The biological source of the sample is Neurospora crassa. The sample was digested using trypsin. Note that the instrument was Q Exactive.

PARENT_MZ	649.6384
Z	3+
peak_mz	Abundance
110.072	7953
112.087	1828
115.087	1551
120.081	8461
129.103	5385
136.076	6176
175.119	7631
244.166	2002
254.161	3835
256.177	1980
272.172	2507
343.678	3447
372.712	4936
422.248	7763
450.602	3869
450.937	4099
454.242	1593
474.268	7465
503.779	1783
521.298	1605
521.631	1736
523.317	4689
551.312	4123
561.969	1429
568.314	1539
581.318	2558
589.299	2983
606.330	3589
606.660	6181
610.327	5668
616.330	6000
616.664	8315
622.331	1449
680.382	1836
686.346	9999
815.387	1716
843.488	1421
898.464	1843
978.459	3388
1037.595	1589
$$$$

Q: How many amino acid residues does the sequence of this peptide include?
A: Residues: 16.

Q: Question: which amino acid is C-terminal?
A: R = arginine.

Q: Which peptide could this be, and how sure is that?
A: RVS(ph)KDGFVYEPDGLER
Match confidence: 95%

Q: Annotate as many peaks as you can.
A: {"175.119": "y(1)", "474.268": "y(4)", "589.299": "y(5)", "686.346": "y(6)", "343.678": "y(6)++", "815.387": "y(7)", "978.459": "y(8)", "256.177": "b(2)", "120.081": "b(2)-NH3++", "568.314": "b(5)-H3PO4", "112.087": "immonium R-NH3", "136.076": "immonium Y"}

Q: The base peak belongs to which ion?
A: m/z 686.346 is y(6): the last 6 residues (PDGLER), charge 1+.

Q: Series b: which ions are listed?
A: b2.

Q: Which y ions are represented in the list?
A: y1, y4, y5, y6, y7 and y8.

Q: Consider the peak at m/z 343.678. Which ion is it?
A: The annotation at m/z 343.678 is y(6)++, which stands for the last 6 residues (PDGLER), charge 2+.